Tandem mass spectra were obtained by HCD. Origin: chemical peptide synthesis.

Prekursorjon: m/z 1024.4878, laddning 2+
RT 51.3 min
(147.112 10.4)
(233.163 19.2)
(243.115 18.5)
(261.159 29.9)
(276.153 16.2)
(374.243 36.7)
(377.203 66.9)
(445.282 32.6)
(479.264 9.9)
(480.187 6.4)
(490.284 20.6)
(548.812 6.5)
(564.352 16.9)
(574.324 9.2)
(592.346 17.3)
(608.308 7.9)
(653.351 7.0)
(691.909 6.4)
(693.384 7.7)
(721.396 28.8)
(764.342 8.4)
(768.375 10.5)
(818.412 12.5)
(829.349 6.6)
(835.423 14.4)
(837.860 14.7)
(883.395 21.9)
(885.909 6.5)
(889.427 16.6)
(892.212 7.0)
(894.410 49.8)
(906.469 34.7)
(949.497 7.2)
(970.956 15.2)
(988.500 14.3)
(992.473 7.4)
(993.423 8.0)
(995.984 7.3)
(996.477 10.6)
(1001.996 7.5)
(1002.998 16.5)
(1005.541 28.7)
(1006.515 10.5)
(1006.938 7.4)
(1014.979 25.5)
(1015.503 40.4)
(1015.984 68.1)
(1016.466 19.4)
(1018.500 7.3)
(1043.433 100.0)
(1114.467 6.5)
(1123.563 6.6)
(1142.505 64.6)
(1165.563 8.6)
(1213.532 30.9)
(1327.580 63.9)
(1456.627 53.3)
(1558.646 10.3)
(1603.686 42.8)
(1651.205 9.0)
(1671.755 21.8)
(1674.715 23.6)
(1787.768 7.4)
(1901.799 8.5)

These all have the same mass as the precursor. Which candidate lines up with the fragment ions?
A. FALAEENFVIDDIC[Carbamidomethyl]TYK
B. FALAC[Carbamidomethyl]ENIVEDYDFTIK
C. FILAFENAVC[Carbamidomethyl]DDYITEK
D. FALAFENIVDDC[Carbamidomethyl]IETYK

C, that is, FILAFENAVC[Carbamidomethyl]DDYITEK. The counts of b and y ions that match are 1 for A, 2 for B, 26 for C and 6 for D.

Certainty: 0.99
Peak assignments: 147.112 = y1, 276.153 = y2, 377.203 = y3, 490.284 = y4, 653.351 = y5, 768.375 = y6, 883.395 = y7, 1043.433 = y8, 1142.505 = y9, 1213.532 = y10, 1327.580 = y11, 1456.627 = y12, 1603.686 = y13, 1674.715 = y14, 837.860 = y14^2, 894.410 = y15^2, 261.159 = b2, 374.243 = b3, 445.282 = b4, 592.346 = b5, 721.396 = b6, 835.423 = b7, 906.469 = b8, 1005.541 = b9, 1165.563 = b10, 1671.755 = b14, 829.349 = y14-NH3^2, 885.909 = y15-NH3^2, 818.412 = b7-NH3, 988.500 = b9-NH3, 233.163 = a2, 564.352 = a5, 1015.984 = parent-NH3^2